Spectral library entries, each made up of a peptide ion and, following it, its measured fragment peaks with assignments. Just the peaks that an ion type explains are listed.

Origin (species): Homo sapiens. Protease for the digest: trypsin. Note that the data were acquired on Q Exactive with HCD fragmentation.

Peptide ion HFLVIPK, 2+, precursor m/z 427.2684
70.066	739	imm P
72.081	393	imm V
84.081	377	imm K-NH3
86.097	609	imm L/I
101.107	82	imm K
110.071	769	imm H
120.081	181	imm F
129.102	449	y(1)-H2O
130.086	105	y(1)-NH3
147.112	363	y(1)
185.164	64	LV-CO internal
213.159	52	LV internal
226.154	243	y(2)-H2O
227.138	31	y(2)-NH3
244.165	999	y(2)
257.139	233	a(2)
261.159	95	FL internal
285.134	451	b(2)
357.248	55	y(3)
360.226	135	FLV internal
380.208	137	b(3)-H2O
398.217	306	b(3)
469.291	105	a(4)
497.285	558	b(4)
569.399	55	y(5)
582.375	95	a(5)
610.369	229	b(5)
716.467	43	y(6)
Posterior probability: 0.99